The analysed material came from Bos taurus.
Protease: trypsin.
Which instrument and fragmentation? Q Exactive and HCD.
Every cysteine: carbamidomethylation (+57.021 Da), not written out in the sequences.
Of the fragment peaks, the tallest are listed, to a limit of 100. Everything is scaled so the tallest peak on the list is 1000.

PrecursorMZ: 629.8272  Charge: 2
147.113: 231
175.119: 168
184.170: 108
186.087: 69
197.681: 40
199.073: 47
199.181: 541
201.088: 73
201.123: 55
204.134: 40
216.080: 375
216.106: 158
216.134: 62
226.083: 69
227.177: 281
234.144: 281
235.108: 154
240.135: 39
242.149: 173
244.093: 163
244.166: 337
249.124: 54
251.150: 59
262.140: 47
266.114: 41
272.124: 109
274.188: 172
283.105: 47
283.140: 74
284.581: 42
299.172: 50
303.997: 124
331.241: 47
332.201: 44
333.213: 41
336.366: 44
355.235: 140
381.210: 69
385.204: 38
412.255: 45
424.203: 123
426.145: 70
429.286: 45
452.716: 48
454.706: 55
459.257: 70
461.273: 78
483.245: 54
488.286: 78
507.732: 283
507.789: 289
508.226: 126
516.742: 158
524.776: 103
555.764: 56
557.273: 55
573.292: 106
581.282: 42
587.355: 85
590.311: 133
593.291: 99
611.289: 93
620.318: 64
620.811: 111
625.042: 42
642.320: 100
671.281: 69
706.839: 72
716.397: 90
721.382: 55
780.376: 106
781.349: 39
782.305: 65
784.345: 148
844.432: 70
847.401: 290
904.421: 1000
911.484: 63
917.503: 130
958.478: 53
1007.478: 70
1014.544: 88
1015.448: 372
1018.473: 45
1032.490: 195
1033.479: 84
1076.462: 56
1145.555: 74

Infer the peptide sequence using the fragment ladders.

The precursor at m/z 629.8272 with charge 2+ has a neutral mass of 1257.640 Da.

y ladder as read from the C-terminus, with water plus a proton (19.018) as the base:
y1 147.113: +128.095 = K
y2 234.144: +87.031 = S
y3 333.213: +99.069 = V
y4 461.273: +128.060 = Q
y5 590.311: +129.038 = E
y7 847.401: +257.090 = a gap that may be C(+57.02) + P, or E + Q (this step gives no order)
y8 904.421: +57.020 = G
y9 1032.490: +128.069 = Q
y10 1145.555: +113.065 = L/I
Gap from the last y ion to MH+: 113.09 = L/I

b ladder from the N-terminus, baseline proton = 1.007:
b2 227.177: +226.170 = maybe L/I + L/I
b3 355.235: +128.058 = Q
b4 412.255: +57.020 = G

That gives LLQG[257.090]EQVSK; these steps do not settle the rest. I and L are not distinguished.

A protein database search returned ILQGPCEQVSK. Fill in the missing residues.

257.090 = PC(+57.02) (calculated 257.083)
Total: 1257.639 Da calculated, 1257.640 Da from the precursor.

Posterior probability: 0.99
Ion assignments:
147.113 → y(1)
234.144 → y(2)
333.213 → y(3)
461.273 → y(4)
590.311 → y(5)
847.401 → y(7)
424.203 → y(7)++
904.421 → y(8)
452.716 → y(8)++
1032.490 → y(9)
516.742 → y(9)++
1145.555 → y(10)
573.292 → y(10)++
227.177 → b(2)
355.235 → b(3)
412.255 → b(4)
216.134 → y(2)-H2O
1015.448 → y(9)-NH3
507.732 → y(9)-H2O++
508.226 → y(9)-NH3++
780.376 → b(7)-H2O
781.349 → b(7)-NH3
199.181 → a(2)
620.811 → prec-H2O++
186.087 → internal QG
242.149 → internal LQ
283.140 → internal QGP
299.172 → internal LQG